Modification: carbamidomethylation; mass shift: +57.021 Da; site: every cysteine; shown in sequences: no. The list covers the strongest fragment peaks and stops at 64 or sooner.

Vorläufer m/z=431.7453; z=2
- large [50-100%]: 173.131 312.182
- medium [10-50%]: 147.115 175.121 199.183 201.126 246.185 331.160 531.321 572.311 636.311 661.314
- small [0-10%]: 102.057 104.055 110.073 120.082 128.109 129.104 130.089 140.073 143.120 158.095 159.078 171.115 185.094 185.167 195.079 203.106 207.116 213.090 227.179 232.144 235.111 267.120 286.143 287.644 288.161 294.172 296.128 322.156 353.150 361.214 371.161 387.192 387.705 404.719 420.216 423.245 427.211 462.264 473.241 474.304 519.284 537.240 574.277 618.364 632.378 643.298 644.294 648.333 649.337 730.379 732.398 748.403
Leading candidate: LIVGGM(+15.99)EK - 0.85
Bonds covered: 3 of 7
Peak identities: 104.055 is imm M, 130.089 is y1-NH3, 147.115 is y1, 199.183 is a2, 227.179 is b2, 537.240 is y5, 636.311 is y6

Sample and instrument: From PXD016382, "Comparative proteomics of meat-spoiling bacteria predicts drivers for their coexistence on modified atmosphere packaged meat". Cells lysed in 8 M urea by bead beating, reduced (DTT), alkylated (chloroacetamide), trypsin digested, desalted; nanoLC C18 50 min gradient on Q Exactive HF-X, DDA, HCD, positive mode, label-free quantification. Conditions of this sample: material: bacterial cells; medium: meat simulation medium; time: exponential growth phase. Proteins were subjected to digestion with trypsin. Instrument used: Q Exactive HF-X. Fragmentation used: HCD.